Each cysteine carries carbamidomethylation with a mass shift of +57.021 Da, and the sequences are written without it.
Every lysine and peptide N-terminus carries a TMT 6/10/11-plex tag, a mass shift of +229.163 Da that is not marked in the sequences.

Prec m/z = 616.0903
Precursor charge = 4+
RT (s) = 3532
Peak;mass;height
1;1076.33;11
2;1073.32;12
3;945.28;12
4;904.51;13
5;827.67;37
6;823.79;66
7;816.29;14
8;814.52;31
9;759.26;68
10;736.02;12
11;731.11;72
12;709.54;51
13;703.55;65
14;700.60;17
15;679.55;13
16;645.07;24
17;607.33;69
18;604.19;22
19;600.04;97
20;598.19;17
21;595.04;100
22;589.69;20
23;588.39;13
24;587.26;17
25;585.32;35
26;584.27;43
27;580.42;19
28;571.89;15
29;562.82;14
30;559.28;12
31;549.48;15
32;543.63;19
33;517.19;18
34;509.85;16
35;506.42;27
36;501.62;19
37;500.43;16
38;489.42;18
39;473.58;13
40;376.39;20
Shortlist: {"SAISDIEVENRPLPGHTQLR": "99%"}
Modified residues: only the fixed ones
Calculated monoisotopic mass: 2460.3288 Da
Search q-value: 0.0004
From protein: Valine--tRNA ligase, mitochondrial (VARS2, Q5ST30)
Protein positions: 285-304
Taxon: Homo sapiens
Ion assignments: y4 517.19; y12++ 709.54; y13++ 759.26; y14++ 823.79; y19++ 1073.32; b3 501.62; b5 703.55; b13++ 827.67; b15++ or y8-NH3 904.51

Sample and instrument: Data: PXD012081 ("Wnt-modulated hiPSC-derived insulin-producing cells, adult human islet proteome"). Taxonomy: Homo sapiens. The sample: run type: fraction series; material: hiPSC-derived pancreatic endocrine cells and adult pancreatic islets (mixed in TMT pool); extract: basic pH reversed-phase peptide fraction. Cleavage enzyme: trypsin. The instrument in this experiment was Orbitrap Fusion; ions were fragmented by CID. Fragment masses are of low resolution, good to about 0.5 m/z.